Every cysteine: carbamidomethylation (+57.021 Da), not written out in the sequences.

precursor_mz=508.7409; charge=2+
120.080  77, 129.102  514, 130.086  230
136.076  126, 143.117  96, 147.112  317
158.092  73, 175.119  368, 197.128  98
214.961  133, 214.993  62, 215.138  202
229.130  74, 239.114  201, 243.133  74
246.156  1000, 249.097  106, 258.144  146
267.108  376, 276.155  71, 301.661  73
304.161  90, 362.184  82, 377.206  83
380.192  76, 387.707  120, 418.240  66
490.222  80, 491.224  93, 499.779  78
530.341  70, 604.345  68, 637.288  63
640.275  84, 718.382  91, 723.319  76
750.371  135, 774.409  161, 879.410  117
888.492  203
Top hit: HEIEMTEK (prob. 99%)
PTMs: none
Mass error: +2.8 ppm
Bonds covered: 6 of 7
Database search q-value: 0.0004
Protein: Laminin subunit alpha-2 (Lama2, Q60675)
Position in protein: 1298-1305
Observed mass: 1015.467 Da
Residues the ladder does not order: E4-M5
Peak annotations: y1-H2O 129.102, y1-NH3 130.086, y1 147.112, a2 239.114, b2-H2O 249.097, y2-H2O 258.144, b2 267.108, y2 276.155, b3-H2O 362.184, y3 377.206, b3 380.192, b4-H2O 491.224, y5 637.288, b5 640.275, b6-H2O 723.319, y6 750.371, y7 879.410

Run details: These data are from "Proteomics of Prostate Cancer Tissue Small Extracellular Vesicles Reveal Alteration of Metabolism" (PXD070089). Sample source (organism): Mus musculus. Conditions of this sample: material: prostate tissue small extracellular vesicles; extract: ultracentrifugation with iodixanol density cushion. Enzymatic digestion was performed using trypsin. Instrument: Q Exactive HF; fragmentation: HCD.